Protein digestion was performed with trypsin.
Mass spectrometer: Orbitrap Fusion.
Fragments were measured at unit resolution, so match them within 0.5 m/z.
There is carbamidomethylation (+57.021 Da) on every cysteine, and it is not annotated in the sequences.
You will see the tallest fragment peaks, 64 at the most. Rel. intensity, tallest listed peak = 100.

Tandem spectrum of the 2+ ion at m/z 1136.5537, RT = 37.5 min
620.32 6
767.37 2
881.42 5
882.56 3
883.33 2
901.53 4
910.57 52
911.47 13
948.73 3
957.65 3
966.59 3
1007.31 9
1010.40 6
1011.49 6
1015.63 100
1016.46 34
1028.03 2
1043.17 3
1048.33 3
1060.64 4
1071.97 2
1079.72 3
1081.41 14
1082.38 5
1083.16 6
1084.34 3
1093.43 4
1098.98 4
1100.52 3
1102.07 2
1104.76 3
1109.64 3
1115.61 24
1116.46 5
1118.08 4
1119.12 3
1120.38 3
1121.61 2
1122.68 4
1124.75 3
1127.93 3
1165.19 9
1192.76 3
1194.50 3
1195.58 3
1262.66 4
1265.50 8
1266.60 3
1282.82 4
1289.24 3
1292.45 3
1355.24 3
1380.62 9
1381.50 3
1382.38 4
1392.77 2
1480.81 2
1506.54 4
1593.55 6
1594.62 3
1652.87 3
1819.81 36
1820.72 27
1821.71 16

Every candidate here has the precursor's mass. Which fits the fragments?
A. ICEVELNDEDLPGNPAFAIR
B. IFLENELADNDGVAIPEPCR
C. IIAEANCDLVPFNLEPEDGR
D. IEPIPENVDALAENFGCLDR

Candidate D.

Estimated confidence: 0.99
Peak labels: 620.32 [y5], 767.37 [y6], 881.42 [y7], 882.56 [y7 13C], 910.57 [y16²⁺], 1007.31 [b9], 1010.40 [y8], 1015.63 [y18²⁺], 1060.64 [b10-H2O], 1081.41 [y9], 1082.38 [y9 13C], 1194.50 [y10], 1195.58 [y10 13C], 1262.66 [b12], 1265.50 [y11], 1266.60 [y11 13C], 1380.62 [y12], 1381.50 [y12 13C], 1652.87 [b15], 1819.81 [y16], 1820.72 [y16 13C]